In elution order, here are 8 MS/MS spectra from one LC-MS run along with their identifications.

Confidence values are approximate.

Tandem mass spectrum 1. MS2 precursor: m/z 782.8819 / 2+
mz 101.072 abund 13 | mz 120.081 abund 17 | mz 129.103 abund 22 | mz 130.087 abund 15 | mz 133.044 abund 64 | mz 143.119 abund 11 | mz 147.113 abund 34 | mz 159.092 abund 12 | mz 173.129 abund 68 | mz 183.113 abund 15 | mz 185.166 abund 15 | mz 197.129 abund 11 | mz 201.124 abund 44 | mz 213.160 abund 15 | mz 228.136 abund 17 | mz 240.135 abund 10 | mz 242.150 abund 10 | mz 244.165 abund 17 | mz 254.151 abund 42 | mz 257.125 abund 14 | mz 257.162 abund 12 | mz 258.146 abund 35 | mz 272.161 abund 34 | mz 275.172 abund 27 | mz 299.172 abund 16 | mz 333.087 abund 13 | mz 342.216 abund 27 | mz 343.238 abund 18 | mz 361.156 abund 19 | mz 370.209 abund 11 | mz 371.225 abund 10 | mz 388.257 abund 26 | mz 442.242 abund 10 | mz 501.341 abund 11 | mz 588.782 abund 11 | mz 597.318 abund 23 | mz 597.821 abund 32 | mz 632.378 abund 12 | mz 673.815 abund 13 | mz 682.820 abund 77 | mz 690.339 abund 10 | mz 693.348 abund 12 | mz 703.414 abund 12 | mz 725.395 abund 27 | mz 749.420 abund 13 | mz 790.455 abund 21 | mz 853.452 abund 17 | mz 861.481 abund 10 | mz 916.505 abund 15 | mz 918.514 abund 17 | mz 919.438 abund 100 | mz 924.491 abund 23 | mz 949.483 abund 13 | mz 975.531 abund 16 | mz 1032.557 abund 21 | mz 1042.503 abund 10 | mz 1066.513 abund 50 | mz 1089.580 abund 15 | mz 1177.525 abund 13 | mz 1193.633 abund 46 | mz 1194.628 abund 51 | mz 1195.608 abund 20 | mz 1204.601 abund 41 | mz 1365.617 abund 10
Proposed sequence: SIC[+57.0215]N[+0.9840]GGGGASAMLIQK [0.99]
Calculated monoisotopic mass: 1563.7385 Da
Precursor error: +6.9 ppm
Share of listed intensity explained: 46%
Order taken from the database: S1-I2
Ions assigned:
* 101.072 = immonium Q
* 129.103 = y1-H2O+
* 130.087 = y1-NH3+
* 133.044 = immonium C(cam)
* 147.113 = y1+
* 173.129 = a2+
* 183.113 = b2-H2O+
* 201.124 = b2+
* 257.162 = y2-H2O+
* 258.146 = y2-NH3+
* 275.172 = y2+
* 333.087 = int C[+57.0215]N[+0.9840]G
* 361.156 = b3+
* 371.225 = y3-NH3+
* 388.257 = y3+
* 501.341 = y4+
* 632.378 = y5+
* 673.815 = y14-H2O++
* 682.820 = y14++
* 703.414 = y6+
* 790.455 = y7+
* 861.481 = y8+
* 918.514 = y9+
* 975.531 = y10+
* 1032.557 = y11+
* 1089.580 = y12+
* 1204.601 = y13+

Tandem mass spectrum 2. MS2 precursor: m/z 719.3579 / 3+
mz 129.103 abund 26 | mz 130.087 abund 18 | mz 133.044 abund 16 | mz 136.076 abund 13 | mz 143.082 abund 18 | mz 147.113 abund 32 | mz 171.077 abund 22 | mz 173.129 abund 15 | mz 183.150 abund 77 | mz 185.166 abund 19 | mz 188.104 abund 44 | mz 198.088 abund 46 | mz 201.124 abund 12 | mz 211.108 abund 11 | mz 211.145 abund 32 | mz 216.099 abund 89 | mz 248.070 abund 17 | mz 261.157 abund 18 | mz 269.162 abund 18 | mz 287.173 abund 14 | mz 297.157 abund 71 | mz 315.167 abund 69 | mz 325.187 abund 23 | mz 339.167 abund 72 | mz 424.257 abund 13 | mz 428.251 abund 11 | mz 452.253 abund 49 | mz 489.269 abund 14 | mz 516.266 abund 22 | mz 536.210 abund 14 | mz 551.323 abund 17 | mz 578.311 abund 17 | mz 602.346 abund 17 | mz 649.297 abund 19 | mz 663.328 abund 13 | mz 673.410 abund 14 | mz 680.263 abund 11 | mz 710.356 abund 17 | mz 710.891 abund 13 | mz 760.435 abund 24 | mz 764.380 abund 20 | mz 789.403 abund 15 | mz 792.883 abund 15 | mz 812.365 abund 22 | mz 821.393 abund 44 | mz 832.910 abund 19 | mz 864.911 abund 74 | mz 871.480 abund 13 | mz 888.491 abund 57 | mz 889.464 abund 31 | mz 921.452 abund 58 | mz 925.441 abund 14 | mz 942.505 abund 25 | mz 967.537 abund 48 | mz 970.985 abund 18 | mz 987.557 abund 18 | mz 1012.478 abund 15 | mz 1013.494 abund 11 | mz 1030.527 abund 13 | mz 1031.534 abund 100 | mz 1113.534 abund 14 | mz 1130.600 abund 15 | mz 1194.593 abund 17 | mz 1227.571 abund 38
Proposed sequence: NTVLSGGTTMYPGIADRM[+15.9949]QK [0.99]
Calculated monoisotopic mass: 2155.0402 Da
Precursor error: +5.4 ppm
Share of listed intensity explained: 52%
Order taken from the database: N1-T2, G7-T9, P12-I14, A15-D16, R17-Q19
Ions assigned:
* 129.103 = y1-H2O+
* 130.087 = y1-NH3+
* 136.076 = immonium Y
* 147.113 = y1+
* 173.129 = int TV-CO
* 188.104 = a2+
* 198.088 = b2-H2O+
* 201.124 = int TV
* 216.099 = b2+
* 287.173 = a3+
* 297.157 = b3-H2O+
* 315.167 = b3+
* 428.251 = b4+
* 516.266 = y9++
* 578.311 = y4+
* 663.328 = y11++
* 764.380 = y6+
* 792.883 = y14++
* 821.393 = y15++
* 832.910 = y16-CH4SO++
* 864.911 = y16++
* 921.452 = y17++
* 967.537 = y9-CH4SO+
* 970.985 = y18++
* 1031.534 = y9+
* 1130.600 = y10-CH4SO+
* 1194.593 = y10+
Apparently also in the isolation window: PINTSLYLC[+57.0215]DNK [z=2] - b2+ 211.145, y2+ 261.157, b3+ 325.187, y5+ 649.297, y6+ 812.365, y8+ 1012.478, y9+ 1113.534, y10+ 1227.571

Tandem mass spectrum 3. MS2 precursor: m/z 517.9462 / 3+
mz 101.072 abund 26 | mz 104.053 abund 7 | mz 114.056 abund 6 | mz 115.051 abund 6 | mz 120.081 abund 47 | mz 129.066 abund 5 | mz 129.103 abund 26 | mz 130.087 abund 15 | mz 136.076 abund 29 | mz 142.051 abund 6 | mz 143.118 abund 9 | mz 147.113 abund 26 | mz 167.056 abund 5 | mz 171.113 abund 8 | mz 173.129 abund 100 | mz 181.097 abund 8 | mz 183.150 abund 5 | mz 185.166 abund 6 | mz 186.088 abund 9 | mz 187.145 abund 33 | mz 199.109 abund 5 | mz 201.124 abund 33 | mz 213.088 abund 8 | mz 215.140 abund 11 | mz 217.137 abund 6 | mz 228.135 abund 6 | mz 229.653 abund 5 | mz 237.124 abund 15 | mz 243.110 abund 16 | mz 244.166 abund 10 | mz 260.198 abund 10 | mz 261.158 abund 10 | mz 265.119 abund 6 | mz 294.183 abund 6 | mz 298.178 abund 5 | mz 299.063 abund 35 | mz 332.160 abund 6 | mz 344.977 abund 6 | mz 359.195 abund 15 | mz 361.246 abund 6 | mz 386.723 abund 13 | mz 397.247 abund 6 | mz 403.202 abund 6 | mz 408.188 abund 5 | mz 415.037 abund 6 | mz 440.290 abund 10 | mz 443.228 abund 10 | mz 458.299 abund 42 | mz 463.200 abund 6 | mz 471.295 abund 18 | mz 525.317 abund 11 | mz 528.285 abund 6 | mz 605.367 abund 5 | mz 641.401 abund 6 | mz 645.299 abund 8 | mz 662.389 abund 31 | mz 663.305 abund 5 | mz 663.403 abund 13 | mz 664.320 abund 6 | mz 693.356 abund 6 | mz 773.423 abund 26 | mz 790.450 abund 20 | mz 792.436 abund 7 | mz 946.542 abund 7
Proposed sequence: SLGGQYGVQGFPTIK [0.99]
Calculated monoisotopic mass: 1550.8093 Da
Precursor error: +4.8 ppm
Share of listed intensity explained: 70%
Order taken from the database: S1-L2, G3-Q5, G7-V8
Ions assigned:
* 101.072 = immonium Q
* 115.051 = int GG
* 120.081 = immonium F
* 129.103 = y1-H2O+
* 130.087 = y1-NH3+
* 136.076 = immonium Y
* 143.118 = int LG-CO
* 147.113 = y1+
* 171.113 = int LG
* 173.129 = a2+
* 181.097 = int PT-H2O
* 186.088 = int GQ
* 187.145 = int TI-CO
* 199.109 = int PT
* 201.124 = b2+
* 215.140 = int TI
* 228.135 = int VQ
* 229.653 = y4++
* 243.110 = int GGQ
* 260.198 = y2+
* 294.183 = y5-H2O++
* 361.246 = y3+
* 386.723 = y7-H2O++
* 403.202 = int GFPT
* 440.290 = y4-H2O+
* 443.228 = b5+
* 458.299 = y4+
* 605.367 = y5+
* 645.299 = b7-H2O+
* 662.389 = y6+
* 773.423 = y7-NH3+
* 790.450 = y7+
* 946.542 = y9+

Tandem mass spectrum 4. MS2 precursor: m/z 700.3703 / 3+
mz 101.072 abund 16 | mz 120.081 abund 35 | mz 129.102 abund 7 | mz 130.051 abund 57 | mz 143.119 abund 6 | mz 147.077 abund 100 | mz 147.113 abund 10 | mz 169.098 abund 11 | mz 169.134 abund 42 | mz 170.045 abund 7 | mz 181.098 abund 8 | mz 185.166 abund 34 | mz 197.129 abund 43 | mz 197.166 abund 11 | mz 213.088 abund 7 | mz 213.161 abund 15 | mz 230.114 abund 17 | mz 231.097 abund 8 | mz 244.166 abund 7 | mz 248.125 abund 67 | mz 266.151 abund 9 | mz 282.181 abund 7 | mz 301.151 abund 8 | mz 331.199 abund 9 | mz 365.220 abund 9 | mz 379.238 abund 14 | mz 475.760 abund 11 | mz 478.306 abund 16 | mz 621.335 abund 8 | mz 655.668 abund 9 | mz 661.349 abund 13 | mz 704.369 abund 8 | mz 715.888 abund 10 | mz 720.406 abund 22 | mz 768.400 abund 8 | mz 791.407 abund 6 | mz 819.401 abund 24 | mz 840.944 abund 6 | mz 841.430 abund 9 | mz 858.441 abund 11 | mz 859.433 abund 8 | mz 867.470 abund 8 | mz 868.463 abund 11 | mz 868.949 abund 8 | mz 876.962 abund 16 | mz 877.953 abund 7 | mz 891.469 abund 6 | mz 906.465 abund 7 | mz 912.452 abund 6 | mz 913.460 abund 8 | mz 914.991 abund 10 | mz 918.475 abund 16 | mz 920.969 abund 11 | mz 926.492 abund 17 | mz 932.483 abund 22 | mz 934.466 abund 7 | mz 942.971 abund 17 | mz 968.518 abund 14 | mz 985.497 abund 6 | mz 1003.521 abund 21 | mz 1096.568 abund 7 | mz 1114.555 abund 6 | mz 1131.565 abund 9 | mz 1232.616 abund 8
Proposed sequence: VPPAINQFTQALDRQTATQ [0.99]
Calculated monoisotopic mass: 2098.0807 Da
Precursor error: +4.0 ppm
Share of listed intensity explained: 68%
Order taken from the database: V1-P2, P3-A4, N6-Q7, R14-A17
Ions assigned:
* 101.072 = immonium Q
* 120.081 = immonium F
* 130.051 = y1-NH3+
* 147.077 = y1+
* 169.098 = int PA
* 169.134 = a2+
* 197.129 = b2+
* 230.114 = y2-H2O+
* 231.097 = y2-NH3+
* 248.125 = y2+
* 266.151 = int PPA
* 282.181 = int PAI
* 301.151 = y3-H2O+
* 365.220 = b4+
* 379.238 = int PPAI
* 478.306 = b5+
* 621.335 = int PPAINQ
* 704.369 = y6+
* 720.406 = b7+
* 819.401 = y7+
* 859.433 = y15-NH3++
* 867.470 = b8+
* 926.492 = b17++
* 932.483 = y8+
* 942.971 = y17-H2O++
* 968.518 = b9+
* 985.497 = y9-H2O+
* 1003.521 = y9+
* 1096.568 = b10+
* 1114.555 = y10-NH3+
* 1131.565 = y10+
* 1232.616 = y11+

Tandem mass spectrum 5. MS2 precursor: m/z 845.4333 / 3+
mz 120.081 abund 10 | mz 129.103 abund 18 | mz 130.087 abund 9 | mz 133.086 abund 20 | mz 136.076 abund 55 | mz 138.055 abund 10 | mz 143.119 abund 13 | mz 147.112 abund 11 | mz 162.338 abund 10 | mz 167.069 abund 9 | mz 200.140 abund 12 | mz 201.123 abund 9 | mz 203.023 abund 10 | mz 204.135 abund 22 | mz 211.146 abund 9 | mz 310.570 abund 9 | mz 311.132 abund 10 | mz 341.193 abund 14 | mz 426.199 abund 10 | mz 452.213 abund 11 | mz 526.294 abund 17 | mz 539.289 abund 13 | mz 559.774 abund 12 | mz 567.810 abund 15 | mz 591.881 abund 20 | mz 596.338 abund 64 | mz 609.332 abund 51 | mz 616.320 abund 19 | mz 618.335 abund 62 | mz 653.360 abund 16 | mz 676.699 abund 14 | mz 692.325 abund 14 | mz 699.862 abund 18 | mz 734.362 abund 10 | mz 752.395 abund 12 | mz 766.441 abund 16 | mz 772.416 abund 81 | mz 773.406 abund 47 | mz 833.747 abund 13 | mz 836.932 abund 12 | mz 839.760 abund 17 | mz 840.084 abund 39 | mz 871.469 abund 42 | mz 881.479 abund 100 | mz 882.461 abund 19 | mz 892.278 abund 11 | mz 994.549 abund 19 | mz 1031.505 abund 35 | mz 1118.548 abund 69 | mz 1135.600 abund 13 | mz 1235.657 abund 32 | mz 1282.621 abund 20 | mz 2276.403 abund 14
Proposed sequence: [+42.0106]-AKGIAIGIDLGTTYSC[+57.0215]VGVFQHGK [0.90]
Calculated monoisotopic mass: 2533.2999 Da
Precursor error: -8.6 ppm
Share of listed intensity explained: 35%
Order taken from the database: A1-Y14, G18-V19, F20-Q21
Ions assigned:
* 120.081 = immonium F
* 129.103 = y1-H2O+
* 130.087 = y1-NH3+
* 136.076 = immonium Y
* 147.112 = y1+
* 204.135 = y2+
* 341.193 = y3+
* 559.774 = y10++
* 616.320 = y5+
* 752.395 = b15++
* 772.416 = y7+
* 839.760 = prec-NH3+++
* 871.469 = y8+
* 1031.505 = y9+
* 1118.548 = y10+

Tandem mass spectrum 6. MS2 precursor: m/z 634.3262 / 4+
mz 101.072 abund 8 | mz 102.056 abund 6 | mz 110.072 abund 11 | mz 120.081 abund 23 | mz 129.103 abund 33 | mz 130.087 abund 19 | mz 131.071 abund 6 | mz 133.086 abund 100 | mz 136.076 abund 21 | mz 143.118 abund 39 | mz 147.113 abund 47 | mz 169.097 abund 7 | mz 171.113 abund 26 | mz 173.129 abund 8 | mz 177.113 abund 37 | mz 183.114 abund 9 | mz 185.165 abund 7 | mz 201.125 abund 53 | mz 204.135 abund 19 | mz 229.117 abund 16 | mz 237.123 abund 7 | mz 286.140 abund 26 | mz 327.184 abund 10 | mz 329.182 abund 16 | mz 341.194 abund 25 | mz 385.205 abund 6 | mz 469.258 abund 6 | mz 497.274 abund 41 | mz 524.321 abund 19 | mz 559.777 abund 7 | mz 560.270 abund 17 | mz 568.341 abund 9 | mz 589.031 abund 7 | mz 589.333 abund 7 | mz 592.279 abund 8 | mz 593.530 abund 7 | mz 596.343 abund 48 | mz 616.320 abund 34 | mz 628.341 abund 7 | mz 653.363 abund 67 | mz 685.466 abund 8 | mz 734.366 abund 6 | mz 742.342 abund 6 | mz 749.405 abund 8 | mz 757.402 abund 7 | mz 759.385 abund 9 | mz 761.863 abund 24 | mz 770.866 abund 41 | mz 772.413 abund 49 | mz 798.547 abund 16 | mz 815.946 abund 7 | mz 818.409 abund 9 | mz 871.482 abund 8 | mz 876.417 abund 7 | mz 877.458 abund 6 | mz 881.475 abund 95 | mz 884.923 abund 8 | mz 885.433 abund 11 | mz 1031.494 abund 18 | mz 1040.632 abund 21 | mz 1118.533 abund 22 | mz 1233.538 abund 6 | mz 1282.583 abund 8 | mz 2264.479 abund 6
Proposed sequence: [+42.0106]-AKGIAIGIDLGTTYSC[+57.0215]VGVFQHGK [0.90]
Calculated monoisotopic mass: 2533.2999 Da
Precursor error: -9.5 ppm
Share of listed intensity explained: 34%
Order taken from the database: A1-I8, D9-L10, G11-Y14, S15-C16, G18-V19
Ions assigned:
* 101.072 = immonium Q
* 110.072 = immonium H
* 120.081 = immonium F
* 129.103 = y1-H2O+
* 130.087 = y1-NH3+
* 136.076 = immonium Y
* 147.113 = y1+
* 204.135 = y2+
* 286.140 = int GID
* 341.194 = y3+
* 469.258 = y4+
* 559.777 = y10++
* 616.320 = y5+
* 761.863 = y14-H2O++
* 770.866 = y14++
* 772.413 = y7+
* 818.409 = y15-H2O++
* 871.482 = y8+
* 876.417 = y16-NH3++
* 884.923 = y16++
* 885.433 = y16++ 13C

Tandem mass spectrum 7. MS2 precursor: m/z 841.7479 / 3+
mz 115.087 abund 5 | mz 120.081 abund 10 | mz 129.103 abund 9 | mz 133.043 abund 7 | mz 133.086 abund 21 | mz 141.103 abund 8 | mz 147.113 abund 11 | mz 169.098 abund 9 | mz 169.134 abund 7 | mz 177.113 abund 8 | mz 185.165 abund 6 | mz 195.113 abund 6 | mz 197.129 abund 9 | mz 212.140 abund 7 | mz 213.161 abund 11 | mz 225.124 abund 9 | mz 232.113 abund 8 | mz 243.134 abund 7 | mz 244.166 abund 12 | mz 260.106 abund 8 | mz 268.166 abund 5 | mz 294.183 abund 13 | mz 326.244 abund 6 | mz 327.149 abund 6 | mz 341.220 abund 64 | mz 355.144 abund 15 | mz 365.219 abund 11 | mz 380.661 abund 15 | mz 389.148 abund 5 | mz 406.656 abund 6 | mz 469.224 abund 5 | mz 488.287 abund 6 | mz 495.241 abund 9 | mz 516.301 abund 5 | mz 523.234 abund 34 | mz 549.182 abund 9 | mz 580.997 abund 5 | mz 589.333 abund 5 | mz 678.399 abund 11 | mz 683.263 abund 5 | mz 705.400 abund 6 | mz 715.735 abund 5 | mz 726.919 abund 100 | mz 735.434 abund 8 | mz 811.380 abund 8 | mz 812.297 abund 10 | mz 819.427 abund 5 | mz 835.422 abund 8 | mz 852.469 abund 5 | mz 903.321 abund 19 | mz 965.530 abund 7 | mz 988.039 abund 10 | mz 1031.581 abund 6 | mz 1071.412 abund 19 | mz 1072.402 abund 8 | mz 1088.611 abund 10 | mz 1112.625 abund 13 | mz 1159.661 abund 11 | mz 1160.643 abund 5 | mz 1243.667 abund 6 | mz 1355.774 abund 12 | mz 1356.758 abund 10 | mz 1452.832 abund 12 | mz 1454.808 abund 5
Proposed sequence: C[+57.0215]VEC[+57.0215]PPC[+57.0215]PAPPVAGPSVFLFPPK [0.99]
Calculated monoisotopic mass: 2522.2160 Da
Precursor error: +2.3 ppm
Share of listed intensity explained: 66%
Order taken from the database: C1-V2, P5-C7, P8-A9, P11-V12, P15-L19
Ions assigned:
* 120.081 = immonium F
* 129.103 = y1-H2O+
* 133.043 = a1+
* 141.103 = int PA-CO
* 147.113 = y1+
* 169.098 = int PA
* 169.134 = int PV-CO
* 195.113 = int PP
* 197.129 = int PV
* 232.113 = a2+
* 244.166 = y2+
* 260.106 = b2+
* 268.166 = int PVA
* 294.183 = int PPV
* 341.220 = y3+
* 355.144 = int C[+57.0215]PP
* 365.219 = int APPV
* 389.148 = b3+
* 488.287 = y4+
* 516.301 = y9++
* 523.234 = int PPC[+57.0215]PA
* 549.182 = b4+
* 678.399 = y13++
* 726.919 = y14++
* 903.321 = b7+
* 988.039 = y19++
* 1031.581 = y9+
* 1071.412 = b9+
* 1088.611 = y10+
* 1159.661 = y11+
* 1355.774 = y13+
* 1452.832 = y14+

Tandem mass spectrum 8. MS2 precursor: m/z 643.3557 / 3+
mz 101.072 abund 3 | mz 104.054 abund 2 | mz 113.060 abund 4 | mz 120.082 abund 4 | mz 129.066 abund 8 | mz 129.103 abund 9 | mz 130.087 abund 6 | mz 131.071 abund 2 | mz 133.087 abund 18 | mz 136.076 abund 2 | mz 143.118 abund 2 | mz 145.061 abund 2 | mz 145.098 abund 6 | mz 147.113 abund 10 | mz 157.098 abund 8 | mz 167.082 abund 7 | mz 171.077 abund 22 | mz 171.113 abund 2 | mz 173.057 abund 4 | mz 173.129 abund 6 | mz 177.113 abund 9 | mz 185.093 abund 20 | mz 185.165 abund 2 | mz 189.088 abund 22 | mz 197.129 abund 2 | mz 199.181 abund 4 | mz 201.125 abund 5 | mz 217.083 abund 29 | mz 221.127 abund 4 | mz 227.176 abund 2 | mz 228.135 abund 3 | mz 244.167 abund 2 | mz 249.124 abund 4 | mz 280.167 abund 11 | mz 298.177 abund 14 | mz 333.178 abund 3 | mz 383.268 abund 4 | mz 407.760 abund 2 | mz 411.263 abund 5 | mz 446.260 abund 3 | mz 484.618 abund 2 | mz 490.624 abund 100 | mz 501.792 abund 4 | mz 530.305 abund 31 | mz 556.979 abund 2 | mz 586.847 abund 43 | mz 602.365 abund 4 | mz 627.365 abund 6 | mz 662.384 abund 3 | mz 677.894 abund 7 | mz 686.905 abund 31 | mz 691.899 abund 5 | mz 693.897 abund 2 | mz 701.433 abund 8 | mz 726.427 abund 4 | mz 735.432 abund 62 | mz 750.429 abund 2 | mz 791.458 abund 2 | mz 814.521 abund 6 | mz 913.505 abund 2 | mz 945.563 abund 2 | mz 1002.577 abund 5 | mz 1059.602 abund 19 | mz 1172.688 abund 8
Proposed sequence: [+43.0058]-AKTDPSILGGMIVRIGEK [0.90]
Calculated monoisotopic mass: 1927.0561 Da
Precursor error: -5.6 ppm
Share of listed intensity explained: 64%
Order taken from the database: A1-D4, S6-I7, G16-E17
Ions assigned:
* 104.054 = immonium M
* 129.103 = y1-H2O+
* 130.087 = y1-NH3+
* 143.118 = int LG-CO
* 147.113 = y1+
* 157.098 = int PS-CO
* 167.082 = int PS-H2O
* 171.113 = int LG
* 173.129 = int SI-CO
* 185.093 = int PS
* 189.088 = int TD-CO
* 199.181 = int IL-CO
* 201.125 = int SI
* 217.083 = int TD
* 227.176 = int IL
* 228.135 = int LGG
* 280.167 = int PSI-H2O
* 298.177 = int PSI
* 333.178 = y3+
* 407.760 = y7++
* 411.263 = int PSIL
* 446.260 = y4+
* 501.792 = y9++
* 530.305 = y10++
* 586.847 = y11++
* 602.365 = y5+
* 677.894 = y13-H2O++
* 686.905 = y13++
* 701.433 = y6+
* 726.427 = y14-H2O++
* 735.432 = y14++
* 814.521 = y7+
* 945.563 = y8+
* 1002.577 = y9+
* 1059.602 = y10+
* 1172.688 = y11+

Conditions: This one is from Homo sapiens. Recorded for this sample: material: colorectal tissue, microdissected cells (FFPE); clinical group: cancer. Peptide fragmentation: HCD.